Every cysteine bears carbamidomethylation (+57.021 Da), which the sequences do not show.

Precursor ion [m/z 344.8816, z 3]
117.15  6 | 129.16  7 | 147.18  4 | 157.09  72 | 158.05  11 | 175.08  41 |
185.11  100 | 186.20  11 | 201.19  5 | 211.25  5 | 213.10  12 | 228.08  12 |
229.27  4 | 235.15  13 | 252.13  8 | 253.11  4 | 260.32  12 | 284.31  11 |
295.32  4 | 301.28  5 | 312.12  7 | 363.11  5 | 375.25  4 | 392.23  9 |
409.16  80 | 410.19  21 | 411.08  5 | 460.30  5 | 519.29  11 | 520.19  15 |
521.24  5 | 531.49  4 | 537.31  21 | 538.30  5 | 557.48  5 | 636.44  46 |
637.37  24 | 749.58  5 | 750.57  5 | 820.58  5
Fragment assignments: y1 +R at 175.08 | y2 +H at 312.12 | y3 +P at 409.16 | y4 +Q at 537.31 | y5 +V at 636.44 | y6^2+ +I at 375.25 | y7 +A at 820.58 | b2 +VI at 213.10 | b3 +A at 284.31 | y1-H2O at 157.09 | y3-NH3 at 392.23 | y4-NH3 at 520.19 | a2 at 185.11 | y3 13C at 410.19 | y4-NH3 13C at 521.24 | y4 13C at 538.30 | y5 13C at 637.37
Proposed peptide: VIAIVQPHR
Confidence: 99%
Also possible: n/a
Molecular formula: C47H81N15O11; Calculated monoisotopic mass: 1031.6240 Da; Cleavages seen: 7 of 8; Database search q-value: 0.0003; Protein: UDP-N-acetylmuramate--L-alanine ligase (murC, A9VWV4); Position in protein: 359-367; Species: Methylorubrum extorquens; Measured neutral mass: 1031.623 Da

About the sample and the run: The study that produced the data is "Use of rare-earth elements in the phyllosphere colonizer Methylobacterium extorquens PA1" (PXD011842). The sample material stems from Methylorubrum extorquens PA1. Sample conditions: strain: PA1; material: bacterial cells. Proteins were proteolysed with trypsin. Instrument = Orbitrap Fusion; fragmentation = HCD. Fragment tolerance: 0.5 m/z.